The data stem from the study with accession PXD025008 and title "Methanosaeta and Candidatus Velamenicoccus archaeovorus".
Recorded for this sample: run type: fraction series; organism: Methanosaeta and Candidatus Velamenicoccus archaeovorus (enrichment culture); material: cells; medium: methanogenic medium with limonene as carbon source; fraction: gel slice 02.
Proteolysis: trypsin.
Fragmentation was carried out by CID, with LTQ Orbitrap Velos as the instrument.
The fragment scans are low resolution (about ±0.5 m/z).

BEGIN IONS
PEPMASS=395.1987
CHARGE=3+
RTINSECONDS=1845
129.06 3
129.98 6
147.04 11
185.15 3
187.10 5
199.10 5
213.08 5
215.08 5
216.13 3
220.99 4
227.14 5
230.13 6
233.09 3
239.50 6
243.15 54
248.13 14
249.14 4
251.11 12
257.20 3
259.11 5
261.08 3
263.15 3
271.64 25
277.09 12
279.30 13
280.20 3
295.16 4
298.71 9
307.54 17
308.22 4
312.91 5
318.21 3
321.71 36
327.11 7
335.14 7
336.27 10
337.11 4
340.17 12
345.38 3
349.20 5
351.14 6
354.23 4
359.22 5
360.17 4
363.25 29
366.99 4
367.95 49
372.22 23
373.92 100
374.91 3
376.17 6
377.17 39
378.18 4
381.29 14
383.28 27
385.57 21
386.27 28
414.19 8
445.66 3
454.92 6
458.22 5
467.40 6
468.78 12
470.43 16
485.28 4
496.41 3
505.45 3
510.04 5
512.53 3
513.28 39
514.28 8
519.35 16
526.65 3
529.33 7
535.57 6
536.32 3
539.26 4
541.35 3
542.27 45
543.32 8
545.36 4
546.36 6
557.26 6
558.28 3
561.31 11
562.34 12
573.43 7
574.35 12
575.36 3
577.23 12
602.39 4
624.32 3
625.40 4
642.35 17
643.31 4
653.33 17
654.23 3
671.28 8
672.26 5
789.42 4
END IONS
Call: LHYVEM[Oxidation]FTK
How sure: confident
Other possibilities: none close
Mods: oxidation on M6 | Chemical formula: C55H82N12O15S | Theoretical neutral mass: 1182.5743 Da | Precursor error: -0.1 ppm | Bond coverage: 7 of 8 | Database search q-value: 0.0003 | Precursor neutral mass: 1182.574 Da | Stretches of unproven order: L1-H2
Annotated peaks: {"542.27": "y4", "513.28": "b4", "321.71": "b5²⁺", "271.64": "y4²⁺", "385.57": "y6²⁺", "642.35": "b5", "653.33": "y5-H2O", "519.35": "b8²⁺", "248.13": "y2", "468.78": "b7²⁺", "251.11": "b2", "147.04": "y1", "336.27": "y5²⁺", "414.19": "b3", "671.28": "y5", "514.28": "b4 M+1", "543.32": "y4 M+1", "230.13": "y2-H2O", "643.31": "b5 M+1", "789.42": "b6", "233.09": "b2-H2O", "654.23": "y5-H2O M+1"}